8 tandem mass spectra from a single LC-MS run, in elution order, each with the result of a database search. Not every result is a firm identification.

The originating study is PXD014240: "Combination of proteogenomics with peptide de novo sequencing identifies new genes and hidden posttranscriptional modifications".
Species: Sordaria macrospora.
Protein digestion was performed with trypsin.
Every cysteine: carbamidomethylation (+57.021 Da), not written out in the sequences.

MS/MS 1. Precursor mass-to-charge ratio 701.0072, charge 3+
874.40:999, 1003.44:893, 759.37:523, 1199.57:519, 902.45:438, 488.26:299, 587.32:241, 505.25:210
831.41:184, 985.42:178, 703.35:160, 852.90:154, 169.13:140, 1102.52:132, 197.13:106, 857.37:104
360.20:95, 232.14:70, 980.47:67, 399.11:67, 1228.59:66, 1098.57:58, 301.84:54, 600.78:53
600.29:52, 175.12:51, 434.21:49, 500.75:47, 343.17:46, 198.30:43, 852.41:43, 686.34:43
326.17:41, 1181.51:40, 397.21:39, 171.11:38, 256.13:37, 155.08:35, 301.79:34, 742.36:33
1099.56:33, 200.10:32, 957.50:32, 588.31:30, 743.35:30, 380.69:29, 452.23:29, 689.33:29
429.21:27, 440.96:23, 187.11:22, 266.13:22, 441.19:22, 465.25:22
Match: AAGPTPAHQAPVEN[Deamidated]GDVQQGR
ID confidence: 99%
Chemical formula: C87H137N29O32
Explained intensity: 81%
Measured neutral mass: 2100.000 Da
Assigned peaks: GP internal = 155.08, PV-CO internal = 169.13, y1 = 175.12, PV internal = 197.13, b3 = 200.10, y2 = 232.14, GPT internal = 256.13, PVE internal = 326.17, y3-NH3 = 343.17, y3 = 360.20, APVE internal = 397.21, y4 = 488.26, PAHQA internal = 505.25, y5 = 587.32, y11++ = 600.29, b8 = 703.35, y7 = 759.37, b9 = 831.41, y16++ = 852.41, y8-NH3 = 857.37, y8 = 874.40, b10 = 902.45, y9 = 1003.44, b12 = 1098.57, y10 = 1102.52, y11 = 1199.57

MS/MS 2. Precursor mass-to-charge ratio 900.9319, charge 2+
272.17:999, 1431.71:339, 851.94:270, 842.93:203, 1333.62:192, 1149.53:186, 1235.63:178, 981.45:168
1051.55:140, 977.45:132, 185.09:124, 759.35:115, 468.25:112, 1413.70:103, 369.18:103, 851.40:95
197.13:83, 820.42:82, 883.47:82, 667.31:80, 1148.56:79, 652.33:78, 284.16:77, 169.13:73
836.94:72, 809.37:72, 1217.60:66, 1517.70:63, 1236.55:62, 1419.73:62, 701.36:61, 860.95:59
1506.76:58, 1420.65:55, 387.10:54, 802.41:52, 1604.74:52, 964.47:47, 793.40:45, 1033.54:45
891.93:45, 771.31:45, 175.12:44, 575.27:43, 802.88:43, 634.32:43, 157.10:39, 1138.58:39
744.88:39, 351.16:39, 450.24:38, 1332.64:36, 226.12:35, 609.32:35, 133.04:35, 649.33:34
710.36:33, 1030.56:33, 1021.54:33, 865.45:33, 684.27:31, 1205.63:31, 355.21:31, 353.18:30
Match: VPSPSPSPAPLSGSST[Phospho]PR
ID confidence: 85%
Next best: VPSPSPSPAPLSGSS[Phospho]TPR - 5%; VPSPSPSPAPLSGS[Phospho]STPR - 5%
Chemical formula: C74H122N21O29P
Explained intensity: 77%
Measured neutral mass: 1799.849 Da
Assigned peaks for the first candidate: PS-CO internal = 157.10, a2 = 169.13, y1 = 175.12, PS internal = 185.09, b2 = 197.13, y2 = 272.17, b3 = 284.16, PSPA internal = 353.18, y3-H3PO4 = 355.21, PSPS internal = 369.18, b5-H2O = 450.24, b5 = 468.25, y11++ = 575.27, b7-H2O = 634.32, b7 = 652.33, y13++ = 667.31, y6 = 684.27, y15-H3PO4++ = 710.36, y15++ = 759.35, y7 = 771.31, b9-H2O = 802.41, y16++ = 802.88, b9 = 820.42, y17++ = 851.40, prec-H3PO4++ = 851.94, y9-H3PO4 = 883.47, prec-H2O++ = 891.93, y9 = 981.45, b11 = 1030.56, y11-H3PO4 = 1051.55, y12-H3PO4 = 1138.58, y11 = 1149.53, y13-H3PO4 = 1235.63, y12 = 1236.55, y13 = 1333.62, y15-H3PO4 = 1419.73, y14 = 1420.65, b16-H3PO4 = 1431.71, y16-H3PO4 = 1506.76, y15 = 1517.70, y16 = 1604.74

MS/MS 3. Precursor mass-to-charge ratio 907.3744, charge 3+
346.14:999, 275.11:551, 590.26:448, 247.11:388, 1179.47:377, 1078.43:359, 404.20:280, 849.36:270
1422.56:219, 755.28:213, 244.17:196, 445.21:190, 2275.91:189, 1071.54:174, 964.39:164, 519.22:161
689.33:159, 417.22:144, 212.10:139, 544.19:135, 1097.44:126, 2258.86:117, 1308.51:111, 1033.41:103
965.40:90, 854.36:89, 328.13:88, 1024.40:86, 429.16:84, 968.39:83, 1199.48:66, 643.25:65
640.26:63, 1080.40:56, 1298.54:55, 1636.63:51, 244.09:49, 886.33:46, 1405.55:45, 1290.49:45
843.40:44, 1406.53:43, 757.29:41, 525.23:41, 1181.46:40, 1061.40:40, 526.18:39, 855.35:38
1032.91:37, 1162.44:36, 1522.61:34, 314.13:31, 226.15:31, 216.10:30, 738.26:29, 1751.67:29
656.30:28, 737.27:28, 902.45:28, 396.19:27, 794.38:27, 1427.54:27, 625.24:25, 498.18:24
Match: unassigned
Measured neutral mass: 2719.101 Da

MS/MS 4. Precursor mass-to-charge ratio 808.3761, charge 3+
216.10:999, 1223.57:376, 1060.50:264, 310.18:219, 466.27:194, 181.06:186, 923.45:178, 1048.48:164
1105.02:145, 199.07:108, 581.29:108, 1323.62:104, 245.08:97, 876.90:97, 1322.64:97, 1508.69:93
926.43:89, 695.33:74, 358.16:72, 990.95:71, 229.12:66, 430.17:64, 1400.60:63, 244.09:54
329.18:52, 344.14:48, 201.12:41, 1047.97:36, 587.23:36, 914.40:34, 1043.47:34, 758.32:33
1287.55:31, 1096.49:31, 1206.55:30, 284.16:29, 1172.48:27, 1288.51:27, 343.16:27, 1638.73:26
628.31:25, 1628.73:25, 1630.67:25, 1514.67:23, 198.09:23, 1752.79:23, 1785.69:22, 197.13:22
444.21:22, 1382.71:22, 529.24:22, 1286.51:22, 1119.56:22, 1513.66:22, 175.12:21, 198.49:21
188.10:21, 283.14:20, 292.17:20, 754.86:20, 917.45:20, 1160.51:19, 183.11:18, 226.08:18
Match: SQIDEVNEWVYHDINN[Deamidated]GVYK
ID confidence: 99%
Chemical formula: C108H155N27O37
Explained intensity: 70%
Measured neutral mass: 2422.106 Da
Assigned peaks: a2 = 188.10, b2-H2O = 198.09, b2-NH3 = 199.07, ID-CO internal = 201.12, b2 = 216.10, NE-H2O internal = 226.08, ID internal = 229.12, NE internal = 244.09, DE internal = 245.08, y2-H2O = 292.17, y2 = 310.18, b3 = 329.18, EVN internal = 343.16, DEV internal = 344.14, IDE internal = 358.16, NEW internal = 430.17, b4 = 444.21, y4 = 466.27, VNEW internal = 529.24, y5 = 581.29, y6 = 695.33, y12++ = 754.86, y8 = 923.45, y17++ = 1047.97, b18-H2O++ = 1048.48, y9 = 1060.50, y10-NH3 = 1206.55, y10 = 1223.57, y11 = 1322.64

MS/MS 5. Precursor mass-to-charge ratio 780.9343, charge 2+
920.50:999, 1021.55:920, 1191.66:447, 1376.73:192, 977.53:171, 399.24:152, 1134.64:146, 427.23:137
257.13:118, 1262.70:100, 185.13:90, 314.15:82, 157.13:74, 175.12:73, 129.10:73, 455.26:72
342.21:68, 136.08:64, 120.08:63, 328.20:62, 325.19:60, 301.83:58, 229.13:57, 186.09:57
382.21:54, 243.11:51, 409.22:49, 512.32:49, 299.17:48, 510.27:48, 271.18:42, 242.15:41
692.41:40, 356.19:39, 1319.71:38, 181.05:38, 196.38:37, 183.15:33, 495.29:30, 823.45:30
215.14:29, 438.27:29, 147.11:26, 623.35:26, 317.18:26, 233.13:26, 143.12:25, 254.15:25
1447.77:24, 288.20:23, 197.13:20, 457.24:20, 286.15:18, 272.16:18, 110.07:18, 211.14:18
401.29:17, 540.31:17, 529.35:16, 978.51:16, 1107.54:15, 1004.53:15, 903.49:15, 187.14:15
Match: IAGGAGITPMYQLIR
ID confidence: 99%
Chemical formula: C70H117N19O19S
Explained intensity: 76%
Measured neutral mass: 1559.854 Da
Assigned peaks: Imm-Y = 136.08, a2 = 157.13, y1 = 175.12, b2 = 185.13, AGG internal = 186.09, IT-CO internal = 187.14, IT-H2O internal = 197.13, IT internal = 215.14, b3 = 242.15, GGAG internal = 243.11, GIT-H2O internal = 254.15, AGGA internal = 257.13, y2-NH3 = 271.18, GIT internal = 272.16, y2 = 288.20, b4 = 299.17, a6 = 399.24, y3 = 401.29, b6-H2O = 409.22, b6 = 427.23, y4-NH3 = 512.32, y4 = 529.35, b7 = 540.31, b8-H2O = 623.35, y5 = 692.41, y6 = 823.45, y7 = 920.50, y8-NH3 = 1004.53, y8 = 1021.55, y9 = 1134.64, y10 = 1191.66, y11 = 1262.70, y12 = 1319.71, y13 = 1376.73, y14 = 1447.77

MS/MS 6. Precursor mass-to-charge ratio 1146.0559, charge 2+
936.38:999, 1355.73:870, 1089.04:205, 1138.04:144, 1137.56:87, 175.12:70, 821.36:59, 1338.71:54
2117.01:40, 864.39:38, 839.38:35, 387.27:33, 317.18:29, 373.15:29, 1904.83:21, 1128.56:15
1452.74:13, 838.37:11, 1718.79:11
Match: DAWIAGGAGDPNSGSAVLNEVIR with a sodium ion in place of a proton (+21.982 Da) (unlocalised)
ID confidence: 40%
Next best: another sequence or form - 60%
Measured neutral mass: 2290.097 Da
Assigned peaks: y1 = 175.12, b3 = 373.15, y3 = 387.27, b10 = 936.38, y13-NH3 = 1338.71, y13 = 1355.73, b20 = 1904.83, b22 = 2117.01

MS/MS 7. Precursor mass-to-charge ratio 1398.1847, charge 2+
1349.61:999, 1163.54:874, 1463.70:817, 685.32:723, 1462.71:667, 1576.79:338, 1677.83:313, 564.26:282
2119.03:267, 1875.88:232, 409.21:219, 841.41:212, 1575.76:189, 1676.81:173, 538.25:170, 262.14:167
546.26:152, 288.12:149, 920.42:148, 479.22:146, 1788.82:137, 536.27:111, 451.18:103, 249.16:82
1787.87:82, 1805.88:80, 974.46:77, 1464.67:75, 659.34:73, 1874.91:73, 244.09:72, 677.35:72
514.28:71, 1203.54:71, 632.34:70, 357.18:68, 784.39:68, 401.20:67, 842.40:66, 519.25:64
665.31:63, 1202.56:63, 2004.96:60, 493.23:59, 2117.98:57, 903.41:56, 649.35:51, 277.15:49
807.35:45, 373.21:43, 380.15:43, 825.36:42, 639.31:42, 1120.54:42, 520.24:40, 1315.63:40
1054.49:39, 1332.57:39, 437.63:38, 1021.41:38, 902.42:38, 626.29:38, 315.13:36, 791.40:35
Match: LYTDAINEAQTILWN[Ammonia-loss]GPAGVFEFDK
ID confidence: 65%
Next best: another sequence or form - 35%
Measured neutral mass: 2794.355 Da
Assigned peaks: NE internal = 244.09, a2 = 249.16, y2 = 262.14, b2 = 277.15, TDA internal = 288.12, NEA internal = 315.13, INE internal = 357.18, TDAI internal = 401.20, y3 = 409.21, YTDA internal = 451.18, b4 = 493.23, y4-H2O = 520.24, a5 = 536.27, y4 = 538.25, b5-H2O = 546.26, b5 = 564.26, a6 = 649.35, b6-H2O = 659.34, b6 = 677.35, y5 = 685.32, y6 = 784.39, b7 = 791.40, y7 = 841.41, b8-H2O = 902.42, b8-NH3 = 903.41, b8 = 920.42, b9-NH3 = 974.46, y11 = 1163.54, b11-H2O = 1202.56, b11-NH3 = 1203.54, y12-NH3 = 1332.57, y12 = 1349.61, y13 = 1462.71, y13 iso1 = 1463.70, y14 = 1575.76, y15 = 1676.81, y16-NH3 = 1787.87, y18 = 2004.96, y19 = 2119.03

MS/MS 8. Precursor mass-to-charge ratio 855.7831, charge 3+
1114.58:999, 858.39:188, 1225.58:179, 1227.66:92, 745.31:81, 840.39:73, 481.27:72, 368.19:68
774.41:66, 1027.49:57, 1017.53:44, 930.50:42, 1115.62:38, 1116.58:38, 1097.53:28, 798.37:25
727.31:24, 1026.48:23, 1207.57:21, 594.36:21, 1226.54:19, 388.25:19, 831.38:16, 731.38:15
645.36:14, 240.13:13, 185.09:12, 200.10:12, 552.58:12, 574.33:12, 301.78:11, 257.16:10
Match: DTGAN[Ammonia-loss]GFVLPAAQILPSGVEAWAGLK
ID confidence: 65%
Next best: another sequence or form - 35%
Measured neutral mass: 2564.327 Da
Assigned peaks: AQ internal = 200.10, PAA internal = 240.13, PAAQ internal = 368.19, y4 = 388.25, PAAQI internal = 481.27, y5 = 574.33, PAAQIL internal = 594.36, y6 = 645.36, b8-H2O = 727.31, b8 = 745.31, y7 = 774.41, b9-H2O = 840.39, b9 = 858.39, y9 = 930.50, y10 = 1017.53, b11 = 1026.48, b12 = 1097.53, y11 = 1114.58, b13-H2O = 1207.57, b13 = 1225.58, y12 = 1227.66